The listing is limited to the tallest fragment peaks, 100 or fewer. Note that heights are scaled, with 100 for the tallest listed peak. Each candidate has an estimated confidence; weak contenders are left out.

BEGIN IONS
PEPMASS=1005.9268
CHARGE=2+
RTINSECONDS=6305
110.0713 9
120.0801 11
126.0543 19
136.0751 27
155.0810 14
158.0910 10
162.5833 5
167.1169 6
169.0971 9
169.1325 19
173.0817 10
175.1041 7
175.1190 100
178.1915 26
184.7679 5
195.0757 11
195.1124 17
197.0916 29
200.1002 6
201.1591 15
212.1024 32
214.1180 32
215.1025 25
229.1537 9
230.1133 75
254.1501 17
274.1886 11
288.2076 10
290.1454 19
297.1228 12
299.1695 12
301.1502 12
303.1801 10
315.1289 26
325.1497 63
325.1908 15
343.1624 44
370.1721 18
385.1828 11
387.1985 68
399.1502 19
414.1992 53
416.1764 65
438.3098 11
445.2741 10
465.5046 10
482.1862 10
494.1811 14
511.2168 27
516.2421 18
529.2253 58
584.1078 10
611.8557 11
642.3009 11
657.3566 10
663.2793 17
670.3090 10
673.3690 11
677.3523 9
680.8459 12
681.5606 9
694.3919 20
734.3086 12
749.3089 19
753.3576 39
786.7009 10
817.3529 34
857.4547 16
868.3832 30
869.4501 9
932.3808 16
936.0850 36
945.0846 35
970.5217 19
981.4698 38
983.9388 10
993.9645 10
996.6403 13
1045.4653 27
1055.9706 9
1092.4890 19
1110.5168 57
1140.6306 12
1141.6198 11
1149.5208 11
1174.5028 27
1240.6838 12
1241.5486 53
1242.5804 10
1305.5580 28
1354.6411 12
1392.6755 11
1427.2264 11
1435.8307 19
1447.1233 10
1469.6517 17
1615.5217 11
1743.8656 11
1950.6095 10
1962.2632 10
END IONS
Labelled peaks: 158.09: y1-NH3 | 175.12: y1 | 197.09: b2-H2O | 215.10: b2 | 290.15: y2 | 301.15: int(TQA) | 315.13: int(QAD) | 325.15: b3-H2O | 343.16: b3 | 370.17: y3-NH3 | 387.20: y3 | 414.20: b4 | 416.18: int(TQAD) | 482.19: y8-NH3++ | 511.22: b5-H2O | 516.24: y4 | 529.23: b5 | 663.28: y5 | 734.31: y6
Plausible peptides:
1. [+42.0106]-ATQADLM[+15.9949]ELDMAM[+15.9949]EPDR (70%)
2. [+42.0106]-ATQADLMELDM[+15.9949]AM[+15.9949]EPDR (25%)
Positional isomers that this scan does not fully resolve.
Protein match: Catenin beta-1 (Ctnnb1, Q02248); Position in protein: 2-18; Taxon: Mus musculus; Observed mass: 2009.839 Da

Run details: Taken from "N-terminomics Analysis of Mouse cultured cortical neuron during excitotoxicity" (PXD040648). The biological material was derived from Mus musculus. Experimental condition: strain: C57BL/6; material: primary cortical neurons (embryonic, 7 days in vitro); medium: neurobasal medium with B27; extract: N-terminal peptide enrichment (TAILS); fraction: fraction 1. The proteins were cleaved with trypsin. Tandem mass spectra were obtained on LTQ Orbitrap by means of HCD fragmentation.